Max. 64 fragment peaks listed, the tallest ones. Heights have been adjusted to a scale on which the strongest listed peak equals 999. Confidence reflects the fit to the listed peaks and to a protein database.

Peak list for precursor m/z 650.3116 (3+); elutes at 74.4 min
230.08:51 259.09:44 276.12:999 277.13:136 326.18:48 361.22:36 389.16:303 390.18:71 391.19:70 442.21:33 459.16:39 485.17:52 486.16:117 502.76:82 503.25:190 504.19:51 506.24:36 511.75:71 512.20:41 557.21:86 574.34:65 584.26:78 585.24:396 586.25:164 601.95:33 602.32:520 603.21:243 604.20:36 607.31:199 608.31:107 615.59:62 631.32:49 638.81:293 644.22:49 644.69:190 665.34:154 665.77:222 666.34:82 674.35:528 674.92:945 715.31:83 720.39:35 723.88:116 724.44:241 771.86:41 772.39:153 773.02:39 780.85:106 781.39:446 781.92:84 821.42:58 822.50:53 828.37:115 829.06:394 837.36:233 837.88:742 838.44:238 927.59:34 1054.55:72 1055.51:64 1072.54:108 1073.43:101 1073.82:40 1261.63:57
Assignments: none
Ranking: no confident match
Neutral mass: 1947.913 Da

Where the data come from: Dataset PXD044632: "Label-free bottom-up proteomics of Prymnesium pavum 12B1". Taxon: Prymnesium parvum. Sample conditions: strain: 12B1; material: lyophilized cell pellet; extract: tryptic peptides (urea/SDS lysate). Protease used: trypsin. Measured on Orbitrap Fusion (CID). MS2 resolution: low (0.5 m/z tolerance).